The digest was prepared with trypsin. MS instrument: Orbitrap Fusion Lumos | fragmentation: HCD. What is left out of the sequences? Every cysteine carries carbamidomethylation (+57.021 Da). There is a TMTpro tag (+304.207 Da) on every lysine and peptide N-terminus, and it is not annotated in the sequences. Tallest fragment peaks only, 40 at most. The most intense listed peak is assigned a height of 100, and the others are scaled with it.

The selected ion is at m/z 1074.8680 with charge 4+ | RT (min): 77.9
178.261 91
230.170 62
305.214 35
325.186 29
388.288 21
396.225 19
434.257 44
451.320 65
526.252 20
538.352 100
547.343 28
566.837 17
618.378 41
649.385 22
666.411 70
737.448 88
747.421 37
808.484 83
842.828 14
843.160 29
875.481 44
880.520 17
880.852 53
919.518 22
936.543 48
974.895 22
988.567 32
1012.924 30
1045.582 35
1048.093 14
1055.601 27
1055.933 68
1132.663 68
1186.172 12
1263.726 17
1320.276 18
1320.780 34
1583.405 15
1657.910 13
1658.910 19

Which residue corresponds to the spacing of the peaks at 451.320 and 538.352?
The gap comes to 87.032. The residue that fits is serine (S), residue mass 87.032.

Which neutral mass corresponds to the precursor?
(m/z − 1.00728) × 4 = 4295.443 Da.

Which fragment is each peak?
y1 = 451.320, y2 = 538.352, y3 = 666.411, y4 = 737.448, y5 = 808.484, y6 = 936.543, y8 = 1132.663, y8++ = 566.837, y13 = 1657.910, b1 = 434.257, b2 = 547.343, b3 = 618.378, b4 = 747.421, b5 = 875.481, b6 = 988.567, b7 = 1045.582, b15++ = 1263.726, b15+++ = 842.828, b16++ = 1320.276, b16+++ = 880.520, b19+++ = 974.895, b21+++ = 1055.601, y3-NH3 = 649.385, y6-NH3 = 919.518, int. PVQ = 325.186, int. PVQA = 396.225, int. PGELE = 526.252, tag ion = 305.214, b15+++ isotope = 843.160, b21+++ isotope = 1055.933, b16++ isotope = 1320.780, y13 isotope = 1658.910

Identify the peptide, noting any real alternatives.
ELAEQLGLSTGEKEKLPGELEPVQAAQSK
Confidence in the match: very high

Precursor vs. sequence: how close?
The mass error is +1.4 ppm, as the calculated m/z is 1074.8665.

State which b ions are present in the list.
b1, b2, b3, b4, b5, b6, b7, b15, b16, b19 and b21.